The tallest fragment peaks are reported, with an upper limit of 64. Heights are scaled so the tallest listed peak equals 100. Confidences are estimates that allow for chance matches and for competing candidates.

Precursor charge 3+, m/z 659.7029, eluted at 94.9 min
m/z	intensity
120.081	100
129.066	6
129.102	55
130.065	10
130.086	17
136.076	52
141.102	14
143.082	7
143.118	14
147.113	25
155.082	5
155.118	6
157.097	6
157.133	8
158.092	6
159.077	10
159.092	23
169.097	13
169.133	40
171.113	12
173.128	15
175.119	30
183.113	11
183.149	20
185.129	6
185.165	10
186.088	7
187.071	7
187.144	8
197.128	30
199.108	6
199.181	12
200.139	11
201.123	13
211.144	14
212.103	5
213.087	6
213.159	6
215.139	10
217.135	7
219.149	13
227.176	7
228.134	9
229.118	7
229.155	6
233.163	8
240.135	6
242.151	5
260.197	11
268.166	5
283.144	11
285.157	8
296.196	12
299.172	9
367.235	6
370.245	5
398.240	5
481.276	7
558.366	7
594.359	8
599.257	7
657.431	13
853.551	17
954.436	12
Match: DAFGHAQLGGVAPVVANIIK (prob. 0.90)
Modifications: none; Explained intensity: 41%; Backbone bonds with an ion: 9 of 19; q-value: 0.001; Observed mass: 1976.087 Da; Residues whose order the peaks leave open: D1-A2, F3-A6, Q7-G10, V11-A12, P13-V14, A16-N17
Assignments: Imm-F 120.081 | y1-H2O 129.102 | y1-NH3 130.086 | y1 147.113 | a2 159.077 | b2 187.071 | y3++ 187.144 | int LGG 228.134 | y2 260.197 | int VAP 268.166 | int VAN 285.157 | int PVV 296.196 | int QLG 299.172 | int VAPV 367.235 | int VANI 398.240 | int PVVAN 481.276 | y5 558.366 | int PVVANI 594.359 | b6 599.257 | y6 657.431 | y8 853.551 | b10 954.436

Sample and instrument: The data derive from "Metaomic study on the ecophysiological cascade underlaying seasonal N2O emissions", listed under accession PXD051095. Conditions of this sample: organism: wastewater treatment plant microbial community; extract: total protein, tryptic peptides. Protein digestion was performed with trypsin. Spectra were recorded on Q Exactive Plus using HCD fragmentation.